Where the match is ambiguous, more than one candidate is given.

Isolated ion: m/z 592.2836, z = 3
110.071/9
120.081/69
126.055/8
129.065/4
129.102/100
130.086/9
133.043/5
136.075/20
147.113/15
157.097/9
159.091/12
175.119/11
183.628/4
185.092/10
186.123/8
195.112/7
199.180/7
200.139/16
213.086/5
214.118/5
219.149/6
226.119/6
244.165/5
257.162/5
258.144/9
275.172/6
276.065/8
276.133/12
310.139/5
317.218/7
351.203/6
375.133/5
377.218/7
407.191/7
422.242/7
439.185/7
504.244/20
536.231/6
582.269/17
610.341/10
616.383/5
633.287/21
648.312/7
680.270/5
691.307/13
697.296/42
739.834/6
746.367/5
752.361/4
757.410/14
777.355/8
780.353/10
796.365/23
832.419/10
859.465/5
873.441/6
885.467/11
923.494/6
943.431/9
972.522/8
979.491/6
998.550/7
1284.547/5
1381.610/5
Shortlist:
- AKPPPPDEFVDC[+57.0215]FQK 0.99
Formula: C81H119N19O24S
Monoisotopic mass: 1773.8396 Da
Mass error: -6.0 ppm
Share of listed intensity explained: 63%
Bond coverage: 11 of 14
From protein: Epidermal growth factor receptor kinase substrate 8 (Eps8, Q08509)
Precursor neutral mass: 1773.829 Da
Stretches of unproven order: A1-K2, P6-E8
Fragment ions:
  129.102 y1-H2O+
  120.081 F immonium
  697.296 y5+
  796.365 y6+
  633.287 PPPPDE internal
  504.244 PPPPD internal
  582.269 y4+
  200.139 b2+
  147.113 y1+
  691.307 y11++
  832.419 b8+
  943.431 y7+
  130.086 y1-NH3+
  258.144 y2-NH3+
  422.242 y3+
  439.185 PPDE internal
  377.218 b4-NH3+
  407.191 PPPD internal
  979.491 b9+
  739.834 y12++
  275.172 y2+
  536.231 PPPDE internal
  1381.610 y11+
  257.162 y2-H2O+
  133.043 C(cam) immonium
  1284.547 y10+
  310.139 PPD internal
  680.270 y5-NH3+
  375.133 VDC[+57.0215] internal

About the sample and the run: The sample analysed here came from Mus musculus. Digestion enzyme: trypsin. Fragmentation was carried out by HCD, with Orbitrap Exploris 480 as the instrument.